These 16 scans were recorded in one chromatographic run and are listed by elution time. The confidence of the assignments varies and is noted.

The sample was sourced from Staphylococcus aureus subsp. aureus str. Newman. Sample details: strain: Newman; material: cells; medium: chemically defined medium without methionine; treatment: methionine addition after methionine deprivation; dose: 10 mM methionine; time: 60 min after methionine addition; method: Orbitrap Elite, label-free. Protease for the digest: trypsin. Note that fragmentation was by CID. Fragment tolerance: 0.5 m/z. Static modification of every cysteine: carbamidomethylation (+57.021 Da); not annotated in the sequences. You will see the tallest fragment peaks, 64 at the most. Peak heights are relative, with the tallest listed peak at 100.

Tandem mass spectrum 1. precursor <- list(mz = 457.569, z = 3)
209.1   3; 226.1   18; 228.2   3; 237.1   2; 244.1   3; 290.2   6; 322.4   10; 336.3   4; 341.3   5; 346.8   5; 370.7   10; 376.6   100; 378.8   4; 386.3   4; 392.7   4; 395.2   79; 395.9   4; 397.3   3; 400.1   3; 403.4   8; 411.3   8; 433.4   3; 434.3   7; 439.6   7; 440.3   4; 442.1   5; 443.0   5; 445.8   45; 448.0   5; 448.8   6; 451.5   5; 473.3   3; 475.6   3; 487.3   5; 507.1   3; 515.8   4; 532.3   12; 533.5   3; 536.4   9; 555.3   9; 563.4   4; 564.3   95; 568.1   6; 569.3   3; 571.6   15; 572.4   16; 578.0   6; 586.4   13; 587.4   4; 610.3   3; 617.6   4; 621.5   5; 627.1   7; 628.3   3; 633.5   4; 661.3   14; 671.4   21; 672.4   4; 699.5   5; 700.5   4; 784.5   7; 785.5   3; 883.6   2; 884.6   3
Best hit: ENPQIKEEIDR [firm]
Marked peaks:
y9+++	376.6
y9++	564.3
y6++	395.2
b2-H2O	226.1
y5	661.3
y4	532.3
y9-H2O+++	370.7
y5-H2O++	322.4
y9-H2O++	555.3
b7-H2O++	411.3
y3	403.4
y2	290.2
y10++	621.5
b3	341.3
b2	244.1

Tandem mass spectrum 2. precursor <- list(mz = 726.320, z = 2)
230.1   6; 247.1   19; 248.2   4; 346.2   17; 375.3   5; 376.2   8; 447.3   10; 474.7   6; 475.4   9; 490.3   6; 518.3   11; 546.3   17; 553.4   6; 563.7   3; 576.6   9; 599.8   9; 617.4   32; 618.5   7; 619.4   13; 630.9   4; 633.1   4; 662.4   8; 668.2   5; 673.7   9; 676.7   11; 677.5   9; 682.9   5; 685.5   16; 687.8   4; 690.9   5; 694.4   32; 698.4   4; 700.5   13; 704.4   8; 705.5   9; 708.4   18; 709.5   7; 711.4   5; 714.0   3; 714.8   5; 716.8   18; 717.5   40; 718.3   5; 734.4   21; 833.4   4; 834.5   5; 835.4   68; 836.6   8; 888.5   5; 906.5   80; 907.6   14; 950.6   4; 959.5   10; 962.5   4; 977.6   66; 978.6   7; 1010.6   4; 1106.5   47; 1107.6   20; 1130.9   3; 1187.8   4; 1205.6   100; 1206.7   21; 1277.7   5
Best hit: VM(+15.99)VEAATDEDAER [firm]
Marked peaks:
y11	1205.6
y8	906.5
y7	835.4
y9	977.6
y10	1106.5
prec-H2O++	717.5
b6	617.4
y6	734.4
y11 M+1	1206.7
y10 M+1	1107.6
b2	247.1
b5	546.3
b3	346.2
y8 M+1	907.6
b7-H2O	700.5
y5	619.4
a5	518.3
a4	447.3
y9-H2O	959.5
b4	475.4
y7 M+1	836.6
y9 M+1	978.6
b6 M+1	618.5
y4	490.3
y3	375.3
y8-H2O	888.5
b12	1277.7
b8	833.4
b9	962.5
y11-H2O	1187.8

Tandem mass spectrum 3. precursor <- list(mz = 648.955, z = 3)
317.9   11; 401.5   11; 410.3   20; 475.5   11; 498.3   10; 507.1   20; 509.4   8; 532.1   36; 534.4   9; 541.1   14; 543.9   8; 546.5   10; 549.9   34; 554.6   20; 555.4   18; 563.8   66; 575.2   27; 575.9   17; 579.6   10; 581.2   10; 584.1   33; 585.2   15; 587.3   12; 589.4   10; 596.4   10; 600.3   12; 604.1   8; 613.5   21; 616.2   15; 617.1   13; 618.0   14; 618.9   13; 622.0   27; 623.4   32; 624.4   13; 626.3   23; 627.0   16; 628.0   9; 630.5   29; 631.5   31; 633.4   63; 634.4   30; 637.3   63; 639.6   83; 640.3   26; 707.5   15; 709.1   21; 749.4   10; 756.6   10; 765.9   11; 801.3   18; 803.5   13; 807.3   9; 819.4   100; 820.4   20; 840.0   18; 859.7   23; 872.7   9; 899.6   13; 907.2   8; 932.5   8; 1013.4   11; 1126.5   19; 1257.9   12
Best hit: YSREEM(+15.99)SNIWTDQNR [good]
Marked peaks:
y6	819.4
b9++	563.8
y5	633.4
y4	532.1
y5 M+1	634.4
y6++	410.3
y6 M+1	820.4
b8++	507.1
b9	1126.5
y6-H2O	801.3
b11++	707.5
b7	899.6
b8	1013.4
y7	932.5

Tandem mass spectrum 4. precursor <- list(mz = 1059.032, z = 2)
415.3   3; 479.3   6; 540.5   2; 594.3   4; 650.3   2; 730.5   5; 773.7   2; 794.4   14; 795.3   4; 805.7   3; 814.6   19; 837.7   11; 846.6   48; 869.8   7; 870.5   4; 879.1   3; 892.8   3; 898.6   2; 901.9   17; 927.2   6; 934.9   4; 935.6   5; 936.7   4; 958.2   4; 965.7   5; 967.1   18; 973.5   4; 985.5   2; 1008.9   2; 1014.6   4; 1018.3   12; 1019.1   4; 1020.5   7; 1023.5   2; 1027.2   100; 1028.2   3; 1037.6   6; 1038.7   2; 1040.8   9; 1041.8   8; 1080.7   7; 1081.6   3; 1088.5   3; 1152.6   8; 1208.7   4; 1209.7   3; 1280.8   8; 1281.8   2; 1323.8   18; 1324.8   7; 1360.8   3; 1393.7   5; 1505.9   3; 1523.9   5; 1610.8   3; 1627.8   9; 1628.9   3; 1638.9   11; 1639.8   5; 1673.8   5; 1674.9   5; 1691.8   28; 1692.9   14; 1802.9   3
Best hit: AIIQPGGSIKDQDSIDM(+15.99)ANK [firm]
Marked peaks:
y16++	846.6
y16	1691.8
b13	1323.8
y18++	967.1
y17-H2O++ or y17-NH3++	901.9
y16 M+1	1692.9
y7	794.4
b9	837.7
b16	1638.9
y10	1152.6
y11	1280.8
b11	1080.7
y9-NH3	1020.5
b13 M+1	1324.8
y9	1037.6
y4	479.3
b15	1523.9
b16 M+1	1639.8
y16-H2O	1673.8
b10	965.7
b12	1208.7
y7 M+1	795.3
y5	594.3
y17-NH3	1802.9
b15-H2O	1505.9
b12 M+1	1209.7
b11 M+1	1081.6
y11 M+1	1281.8
y9 M+1	1038.7

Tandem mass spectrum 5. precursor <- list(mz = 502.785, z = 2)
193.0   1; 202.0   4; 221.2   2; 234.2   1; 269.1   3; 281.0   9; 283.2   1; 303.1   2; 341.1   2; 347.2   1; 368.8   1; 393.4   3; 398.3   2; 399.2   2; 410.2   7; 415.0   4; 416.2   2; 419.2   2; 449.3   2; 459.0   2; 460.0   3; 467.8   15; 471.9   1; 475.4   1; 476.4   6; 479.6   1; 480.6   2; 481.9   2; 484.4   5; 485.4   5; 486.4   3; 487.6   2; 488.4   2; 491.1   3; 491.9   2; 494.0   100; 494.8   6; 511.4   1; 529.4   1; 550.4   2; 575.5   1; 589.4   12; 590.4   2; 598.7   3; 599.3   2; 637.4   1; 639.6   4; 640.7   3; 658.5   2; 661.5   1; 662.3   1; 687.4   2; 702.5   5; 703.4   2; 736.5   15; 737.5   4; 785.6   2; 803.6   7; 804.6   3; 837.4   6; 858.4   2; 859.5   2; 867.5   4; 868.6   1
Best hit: SNTLIELSK [firm]
Marked peaks:
prec-H2O++	494.0
y5	589.4
y7	803.6
y4	476.4
y6	702.5
b2	202.0
y7 M+1	804.6
b4	416.2
b3	303.1
y6 M+1	703.4
y5 M+1	590.4

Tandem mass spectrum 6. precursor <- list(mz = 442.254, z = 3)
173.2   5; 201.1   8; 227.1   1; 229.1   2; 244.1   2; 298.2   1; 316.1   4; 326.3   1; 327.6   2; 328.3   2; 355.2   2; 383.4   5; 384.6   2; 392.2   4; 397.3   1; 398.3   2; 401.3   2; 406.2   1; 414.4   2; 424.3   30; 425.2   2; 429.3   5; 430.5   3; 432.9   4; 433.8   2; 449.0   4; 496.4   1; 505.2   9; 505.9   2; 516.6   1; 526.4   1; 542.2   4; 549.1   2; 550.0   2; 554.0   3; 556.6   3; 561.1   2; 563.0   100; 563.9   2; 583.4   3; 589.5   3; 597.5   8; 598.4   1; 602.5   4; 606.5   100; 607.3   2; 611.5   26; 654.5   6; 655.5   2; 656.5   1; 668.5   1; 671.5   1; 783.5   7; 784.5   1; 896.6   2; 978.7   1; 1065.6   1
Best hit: LSDLIEASHIVK [firm]
Marked peaks:
y10++	563.0
y11++	606.5
y9++	505.2
b2	201.1
y11-H2O++	597.5
y7	783.5
y6	654.5
y7-H2O++	383.4
a2	173.2
b4	429.3
y8++	449.0
y7++	392.2
b3	316.1
y5	583.4
y10-H2O++	554.0
y6 M+1	655.5
a4	401.3
y7 M+1	784.5

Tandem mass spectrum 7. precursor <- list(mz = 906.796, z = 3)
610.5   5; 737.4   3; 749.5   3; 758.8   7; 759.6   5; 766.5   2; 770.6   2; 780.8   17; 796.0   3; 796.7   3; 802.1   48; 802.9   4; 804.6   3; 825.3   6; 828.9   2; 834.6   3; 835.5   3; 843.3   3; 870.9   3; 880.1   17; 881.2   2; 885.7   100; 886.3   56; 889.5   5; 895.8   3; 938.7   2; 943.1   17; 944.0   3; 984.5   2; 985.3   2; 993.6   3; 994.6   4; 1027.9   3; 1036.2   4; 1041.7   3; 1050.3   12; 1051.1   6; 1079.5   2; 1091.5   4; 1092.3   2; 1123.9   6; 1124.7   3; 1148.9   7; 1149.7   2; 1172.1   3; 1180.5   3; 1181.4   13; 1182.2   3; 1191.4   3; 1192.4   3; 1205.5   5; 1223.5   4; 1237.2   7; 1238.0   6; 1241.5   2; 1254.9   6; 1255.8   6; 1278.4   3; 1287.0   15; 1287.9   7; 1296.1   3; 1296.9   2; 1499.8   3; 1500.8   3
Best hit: ISDERIEVIQGGSDRNDTIM(+15.99)NIVK [good]
Marked peaks:
b16++	885.7
y21+++	802.1
b17++	943.1
y16-H2O++	880.1
b23++	1287.0
b19++	1050.3
b22++	1237.2
b14 M+1	1500.8
b18++	993.6
b14	1499.8
b7	843.3
y7	834.6
y17++	938.7

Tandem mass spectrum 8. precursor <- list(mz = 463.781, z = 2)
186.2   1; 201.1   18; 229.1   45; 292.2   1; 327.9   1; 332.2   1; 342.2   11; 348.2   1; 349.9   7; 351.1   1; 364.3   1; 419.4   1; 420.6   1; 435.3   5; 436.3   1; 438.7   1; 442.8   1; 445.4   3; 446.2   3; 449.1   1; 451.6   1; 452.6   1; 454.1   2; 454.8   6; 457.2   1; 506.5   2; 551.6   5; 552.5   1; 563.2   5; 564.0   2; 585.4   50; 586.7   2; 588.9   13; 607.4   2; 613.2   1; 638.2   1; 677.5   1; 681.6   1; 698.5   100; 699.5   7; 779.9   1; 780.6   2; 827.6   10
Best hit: VELPELVK [firm]
Marked peaks:
y6	698.5
y5	585.4
b2	229.1
a2	201.1
b3	342.2
y7	827.6
y6 M+1	699.5
y6++	349.9
prec-H2O++	454.8
b7	780.6

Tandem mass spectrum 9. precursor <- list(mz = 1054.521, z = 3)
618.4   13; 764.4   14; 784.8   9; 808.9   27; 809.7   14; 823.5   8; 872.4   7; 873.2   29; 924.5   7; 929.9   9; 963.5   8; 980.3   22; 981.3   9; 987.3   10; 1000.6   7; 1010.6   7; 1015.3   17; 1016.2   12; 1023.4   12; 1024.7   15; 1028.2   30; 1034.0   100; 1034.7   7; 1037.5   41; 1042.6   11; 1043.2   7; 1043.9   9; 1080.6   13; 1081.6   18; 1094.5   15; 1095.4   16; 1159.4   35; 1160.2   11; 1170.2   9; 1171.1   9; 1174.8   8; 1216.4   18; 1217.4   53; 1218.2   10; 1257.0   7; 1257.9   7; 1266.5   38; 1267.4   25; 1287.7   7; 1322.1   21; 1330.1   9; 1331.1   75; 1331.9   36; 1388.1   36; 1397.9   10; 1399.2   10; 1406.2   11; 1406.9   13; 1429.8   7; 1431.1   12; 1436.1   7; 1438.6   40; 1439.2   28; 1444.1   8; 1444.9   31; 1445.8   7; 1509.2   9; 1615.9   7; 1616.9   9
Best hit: M(+15.99)GANIEVDEGTATIKPSTLHGAEVYASDLR [good]
Marked peaks:
y11	1217.4
y15++	808.9
y23++	1216.4
y19++	1015.3
y21++	1094.5
y10	1080.6
y9	1023.4
y11 M+1	1218.2
b23++	1170.2
y15 M+1	1616.9
y25++	1330.1
y27++	1444.1
y7	823.5
y15	1615.9
b13-H2O	1287.7
y16++	872.4

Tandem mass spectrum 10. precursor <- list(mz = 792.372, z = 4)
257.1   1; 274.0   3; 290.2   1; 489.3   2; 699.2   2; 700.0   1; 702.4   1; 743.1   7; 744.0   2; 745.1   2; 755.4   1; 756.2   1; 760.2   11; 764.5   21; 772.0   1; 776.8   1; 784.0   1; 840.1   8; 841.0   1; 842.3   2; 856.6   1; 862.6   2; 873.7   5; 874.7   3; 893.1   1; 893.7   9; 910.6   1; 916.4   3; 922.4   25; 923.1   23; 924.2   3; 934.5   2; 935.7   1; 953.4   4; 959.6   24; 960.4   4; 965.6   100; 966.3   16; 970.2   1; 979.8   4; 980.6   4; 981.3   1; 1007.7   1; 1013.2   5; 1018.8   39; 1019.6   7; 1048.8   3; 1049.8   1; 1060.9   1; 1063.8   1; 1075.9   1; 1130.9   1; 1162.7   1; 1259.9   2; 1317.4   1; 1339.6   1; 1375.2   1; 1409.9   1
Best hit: ICESCGTTYHLVFNPPKVEGICDIDGGK [firm]
Marked peaks:
y26+++	965.6
y27+++	1018.8
y25+++	922.4
y17++	923.1
y7	764.5
b23+++	893.7
y23+++	840.1
y14++	743.1
y16++	873.7
y18++	979.8
b2	274.0
y9-H2O	916.4
y9	934.5

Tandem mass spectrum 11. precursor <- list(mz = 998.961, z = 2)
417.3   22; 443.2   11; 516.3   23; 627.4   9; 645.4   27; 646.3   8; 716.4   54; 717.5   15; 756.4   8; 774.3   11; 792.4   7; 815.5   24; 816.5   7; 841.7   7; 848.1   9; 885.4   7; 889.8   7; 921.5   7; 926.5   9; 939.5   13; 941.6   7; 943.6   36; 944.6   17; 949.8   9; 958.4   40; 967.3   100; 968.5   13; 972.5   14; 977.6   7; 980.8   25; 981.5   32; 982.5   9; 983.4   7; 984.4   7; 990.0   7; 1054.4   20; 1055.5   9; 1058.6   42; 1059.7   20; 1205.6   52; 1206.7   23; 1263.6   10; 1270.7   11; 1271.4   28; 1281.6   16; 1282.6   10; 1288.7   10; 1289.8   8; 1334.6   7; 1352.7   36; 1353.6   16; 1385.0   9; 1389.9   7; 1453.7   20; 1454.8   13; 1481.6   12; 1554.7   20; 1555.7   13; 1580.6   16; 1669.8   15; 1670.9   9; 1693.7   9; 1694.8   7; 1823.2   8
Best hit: PTEDTTM(+15.99)FDQVAEVIER [firm]
Marked peaks:
y6	716.4
y10	1205.6
y9	1058.6
y8	943.6
y11	1352.7
y5 or b6	645.4
y7	815.5
y4	516.3
y10 M+1	1206.7
y3	417.3
y9 M+1	1059.7
b9	1054.4
y13	1554.7
y12	1453.7
y8 M+1	944.6
b14	1580.6
b11	1281.6
y11 M+1	1353.6
y14	1669.8
y6 M+1	717.5
b8	939.5
y13 M+1	1555.7
y12 M+1	1454.8
b13	1481.6
b4	443.2
b7-H2O	774.3
b11-H2O	1263.6
b11 M+1	1282.6
b9 M+1	1055.5
b15	1693.7
y5-H2O or b6-H2O	627.4
y14 M+1	1670.9
y8-NH3	926.5
b7	792.4
y16-H2O++	941.6
prec-H2O++	990.0
b15 M+1	1694.8
b8-H2O	921.5
y7 M+1	816.5

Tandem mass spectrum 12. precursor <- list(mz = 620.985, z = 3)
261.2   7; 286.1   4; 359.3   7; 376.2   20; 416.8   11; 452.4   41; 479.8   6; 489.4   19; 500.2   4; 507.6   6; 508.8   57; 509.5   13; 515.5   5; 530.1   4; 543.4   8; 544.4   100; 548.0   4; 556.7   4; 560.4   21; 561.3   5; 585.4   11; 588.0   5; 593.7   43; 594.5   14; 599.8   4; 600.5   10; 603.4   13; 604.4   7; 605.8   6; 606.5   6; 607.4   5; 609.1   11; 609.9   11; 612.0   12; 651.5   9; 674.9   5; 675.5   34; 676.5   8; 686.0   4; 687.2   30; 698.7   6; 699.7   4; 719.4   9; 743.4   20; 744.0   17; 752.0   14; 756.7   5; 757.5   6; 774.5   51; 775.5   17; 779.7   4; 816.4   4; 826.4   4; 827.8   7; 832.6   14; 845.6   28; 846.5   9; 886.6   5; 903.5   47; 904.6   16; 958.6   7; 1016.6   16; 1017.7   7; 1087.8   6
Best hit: M(+15.99)NSQELLAIAVDAIDNK [firm]
Marked peaks:
b10++	544.4
b9++	508.8
y7	774.5
b8	903.5
b11++	593.7
b8++	452.4
y6	675.5
b13++	687.2
y8	845.6
y5	560.4
b14++	743.4
y3	376.2
y4	489.4
y7 M+1	775.5
b9	1016.6
b8 M+1	904.6
b7++	416.8
y8 M+1	846.5
b6	719.4
b12++	651.5
y5-NH3	543.4
y6 M+1	676.5
y3-NH3	359.3
b9 M+1	1017.7
y9	958.6
y2	261.2
y9++	479.8
y10++	515.5
y5 M+1	561.3

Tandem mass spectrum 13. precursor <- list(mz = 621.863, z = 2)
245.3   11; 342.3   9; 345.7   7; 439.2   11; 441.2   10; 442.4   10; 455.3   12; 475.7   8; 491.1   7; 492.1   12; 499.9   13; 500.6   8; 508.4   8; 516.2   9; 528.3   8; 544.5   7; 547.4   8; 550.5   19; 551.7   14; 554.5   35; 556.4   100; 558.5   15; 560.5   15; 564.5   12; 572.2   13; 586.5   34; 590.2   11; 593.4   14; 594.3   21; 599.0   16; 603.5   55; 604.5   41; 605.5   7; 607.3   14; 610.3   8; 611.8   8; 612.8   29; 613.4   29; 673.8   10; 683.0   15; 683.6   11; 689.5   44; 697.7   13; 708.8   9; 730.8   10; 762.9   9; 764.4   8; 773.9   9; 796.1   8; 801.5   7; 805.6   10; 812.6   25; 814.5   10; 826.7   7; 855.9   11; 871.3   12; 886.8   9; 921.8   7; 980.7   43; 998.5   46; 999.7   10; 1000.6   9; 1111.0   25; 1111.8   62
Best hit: LVEIVEESVII [tentative]; or IVEIVEESVII [tentative]
Mass alone cannot separate the I and L versions.
Marked peaks for the first candidate:
b10	1111.8
b9	998.5
y6	689.5
b9-H2O	980.7
b5	554.5
b7	812.6
y5	560.5
b4	455.3
b6	683.6
y2	245.3
b9 M+1	999.7
b3	342.3

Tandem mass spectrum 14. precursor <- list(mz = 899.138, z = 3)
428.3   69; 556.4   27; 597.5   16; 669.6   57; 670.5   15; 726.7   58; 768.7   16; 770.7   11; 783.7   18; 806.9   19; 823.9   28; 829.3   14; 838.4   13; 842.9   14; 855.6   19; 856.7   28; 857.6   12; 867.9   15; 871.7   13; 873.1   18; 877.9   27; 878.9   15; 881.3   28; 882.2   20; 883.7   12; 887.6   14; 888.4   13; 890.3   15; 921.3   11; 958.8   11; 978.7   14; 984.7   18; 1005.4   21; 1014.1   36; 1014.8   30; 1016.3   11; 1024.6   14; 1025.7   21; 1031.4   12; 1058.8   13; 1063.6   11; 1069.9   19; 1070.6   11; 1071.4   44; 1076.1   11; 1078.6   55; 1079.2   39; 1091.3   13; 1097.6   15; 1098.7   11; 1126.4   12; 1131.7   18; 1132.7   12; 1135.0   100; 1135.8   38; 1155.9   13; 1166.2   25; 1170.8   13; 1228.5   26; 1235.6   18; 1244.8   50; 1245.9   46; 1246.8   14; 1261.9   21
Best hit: SVDYKFDYIIPEQLESVIQPGVR [firm]
Marked peaks:
b19++	1135.0
y4	428.3
y13++	726.7
y6	669.6
b10	1244.8
b10 M+1	1245.9
b17++	1014.1
b14++	856.7
y5	556.4
y8	855.6
y9	984.7
b9	1131.7
y7	768.7
y10	1097.6
y6 M+1	670.5
y17++	978.7
b9 M+1	1132.7
y10 M+1	1098.7
b18++	1070.6
y16++ or b15++	921.3

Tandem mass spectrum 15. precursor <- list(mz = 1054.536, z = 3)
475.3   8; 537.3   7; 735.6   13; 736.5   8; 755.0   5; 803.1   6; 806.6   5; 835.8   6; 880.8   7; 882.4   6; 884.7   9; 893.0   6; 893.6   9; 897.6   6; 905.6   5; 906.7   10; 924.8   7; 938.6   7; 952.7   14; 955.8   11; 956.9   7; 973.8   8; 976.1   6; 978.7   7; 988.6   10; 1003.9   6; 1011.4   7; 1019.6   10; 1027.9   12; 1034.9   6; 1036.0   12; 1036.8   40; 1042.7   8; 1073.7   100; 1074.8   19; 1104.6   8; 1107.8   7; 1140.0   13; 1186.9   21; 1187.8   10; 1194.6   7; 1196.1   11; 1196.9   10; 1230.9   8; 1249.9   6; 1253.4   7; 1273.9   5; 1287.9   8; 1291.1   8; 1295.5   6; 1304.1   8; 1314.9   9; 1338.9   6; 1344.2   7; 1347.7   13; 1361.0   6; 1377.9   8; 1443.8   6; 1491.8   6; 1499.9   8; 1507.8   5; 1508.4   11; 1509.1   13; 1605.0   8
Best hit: LQNISTNLADCFNLNEQLPLQFLDNVK [firm]
Marked peaks:
y9	1073.7
y10	1186.9
y9 M+1	1074.8
y6	735.6
y19++	1140.0
b9	955.8
b26++	1508.4
y20++	1196.1
y10 M+1	1187.8
b17++	988.6
b8	884.7
y11	1314.9
a10	1042.7
b11	1230.9
b12	1377.9
b14	1605.0
y22++	1304.1
y6 M+1	736.5
b22++	1287.9
y4	475.3
b16++	924.8
b9-NH3	938.6
y21++	1253.4
b9 M+1	956.9
b13	1491.8
y12	1443.8
b14++	803.1

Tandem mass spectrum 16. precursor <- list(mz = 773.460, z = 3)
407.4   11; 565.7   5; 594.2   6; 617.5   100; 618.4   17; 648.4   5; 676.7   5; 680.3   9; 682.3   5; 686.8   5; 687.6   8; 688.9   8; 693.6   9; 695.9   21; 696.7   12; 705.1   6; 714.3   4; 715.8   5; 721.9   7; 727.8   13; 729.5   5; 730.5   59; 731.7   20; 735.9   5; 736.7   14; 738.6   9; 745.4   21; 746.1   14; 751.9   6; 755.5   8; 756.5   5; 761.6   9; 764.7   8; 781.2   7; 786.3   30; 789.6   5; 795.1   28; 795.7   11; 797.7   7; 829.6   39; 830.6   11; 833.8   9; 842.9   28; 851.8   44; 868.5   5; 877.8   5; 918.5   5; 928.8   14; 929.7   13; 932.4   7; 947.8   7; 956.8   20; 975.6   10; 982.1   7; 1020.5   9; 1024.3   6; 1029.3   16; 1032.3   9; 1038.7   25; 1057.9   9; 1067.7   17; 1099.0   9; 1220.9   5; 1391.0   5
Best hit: LLDKITLSTLYEVVLPIYPK [good]
Marked peaks:
y5	617.5
y6	730.5
b15++	851.8
y7	829.6
b14-H2O++	786.3
b14++	795.1
b12++	695.9
b13++	745.4
y6 M+1	731.7
b17++	956.8
y5 M+1	618.4
b18-H2O++	1029.3
y8	928.8
b13-H2O++	736.7
y3	407.4
y7 M+1	830.6
y13++	761.6
b7	797.7
b17-H2O++	947.8
y10	1220.9
b12	1391.0
y15++	868.5